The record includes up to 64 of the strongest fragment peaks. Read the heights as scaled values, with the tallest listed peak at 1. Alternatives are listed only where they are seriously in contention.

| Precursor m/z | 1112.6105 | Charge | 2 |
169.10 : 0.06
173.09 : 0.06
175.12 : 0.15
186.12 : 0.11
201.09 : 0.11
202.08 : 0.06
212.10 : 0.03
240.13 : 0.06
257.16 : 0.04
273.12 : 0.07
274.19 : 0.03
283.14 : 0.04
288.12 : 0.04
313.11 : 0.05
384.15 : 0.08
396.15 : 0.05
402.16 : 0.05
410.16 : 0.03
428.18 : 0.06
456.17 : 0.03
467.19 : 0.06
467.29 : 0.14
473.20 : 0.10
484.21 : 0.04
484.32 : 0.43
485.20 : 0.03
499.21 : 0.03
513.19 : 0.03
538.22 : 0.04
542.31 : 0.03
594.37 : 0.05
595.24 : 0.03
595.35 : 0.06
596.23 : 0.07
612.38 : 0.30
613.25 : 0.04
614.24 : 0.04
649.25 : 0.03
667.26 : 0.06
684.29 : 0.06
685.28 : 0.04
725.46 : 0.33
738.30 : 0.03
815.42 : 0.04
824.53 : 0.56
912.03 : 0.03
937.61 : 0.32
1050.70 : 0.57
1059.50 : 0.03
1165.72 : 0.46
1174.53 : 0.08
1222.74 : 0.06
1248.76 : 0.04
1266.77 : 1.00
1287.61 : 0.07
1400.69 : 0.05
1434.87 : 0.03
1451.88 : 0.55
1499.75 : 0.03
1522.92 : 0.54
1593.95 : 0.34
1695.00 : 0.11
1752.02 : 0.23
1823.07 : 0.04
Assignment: AESNAGTAAK(cam)TDLIVIQPLVR
Assignment confidence: good, 90%
Formula: C96H166N28O32
Mass error: -7.1 ppm
Explained intensity: 87%
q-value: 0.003
Species: Flavobacterium johnsoniae
Neutral mass: 2223.206 Da
Peak identities:
169.10 : 0.06 (?)
173.09 : 0.06 (a2)
175.12 : 0.15 (y1)
186.12 : 0.11 (?)
201.09 : 0.11 (b2)
202.08 : 0.06 (int(SN))
212.10 : 0.03 (?)
240.13 : 0.06 (?)
257.16 : 0.04 (y2-17)
273.12 : 0.07 (int(SNA))
274.19 : 0.03 (y2)
283.14 : 0.04 (?)
288.12 : 0.04 (b3)
313.11 : 0.05 (?)
384.15 : 0.08 (b4-18)
396.15 : 0.05 (?)
402.16 : 0.05 (b4)
410.16 : 0.03 (?)
428.18 : 0.06 (?)
456.17 : 0.03 (b5-17)
467.19 : 0.06 (?)
467.29 : 0.14 (y4-17)
473.20 : 0.10 (b5)
484.21 : 0.04 (?)
484.32 : 0.43 (y4)
485.20 : 0.03 (?)
499.21 : 0.03 (?)
513.19 : 0.03 (b6-17)
538.22 : 0.04 (?)
542.31 : 0.03 (?)
594.37 : 0.05 (?)
595.24 : 0.03 (?)
595.35 : 0.06 (y5-17)
596.23 : 0.07 (?)
612.38 : 0.30 (y5)
613.25 : 0.04 (b7-18)
614.24 : 0.04 (b7-17)
649.25 : 0.03 (?)
667.26 : 0.06 (?)
684.29 : 0.06 (b8-18)
685.28 : 0.04 (b8-17)
725.46 : 0.33 (y6)
738.30 : 0.03 (?)
815.42 : 0.04 (?)
824.53 : 0.56 (y7)
912.03 : 0.03 (y17^2+)
937.61 : 0.32 (y8)
1050.70 : 0.57 (y9)
1059.50 : 0.03 (b11)
1165.72 : 0.46 (y10)
1174.53 : 0.08 (b12)
1222.74 : 0.06 (?)
1248.76 : 0.04 (y11-18)
1266.77 : 1.00 (y11)
1287.61 : 0.07 (b13)
1400.69 : 0.05 (b14)
1434.87 : 0.03 (y12-17)
1451.88 : 0.55 (y12)
1499.75 : 0.03 (b15)
1522.92 : 0.54 (y13)
1593.95 : 0.34 (y14)
1695.00 : 0.11 (y15)
1752.02 : 0.23 (y16)
1823.07 : 0.04 (y17)

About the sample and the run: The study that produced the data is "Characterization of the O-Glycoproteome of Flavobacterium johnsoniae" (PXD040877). The biological source of the sample is Flavobacterium johnsoniae UW101. Recorded for this sample: strain: UW101; material: soluble fraction; extract: SDS-PAGE gel bands, trypsin digest. The proteins had been digested by trypsin. Acquisition instrument: Orbitrap Fusion Lumos.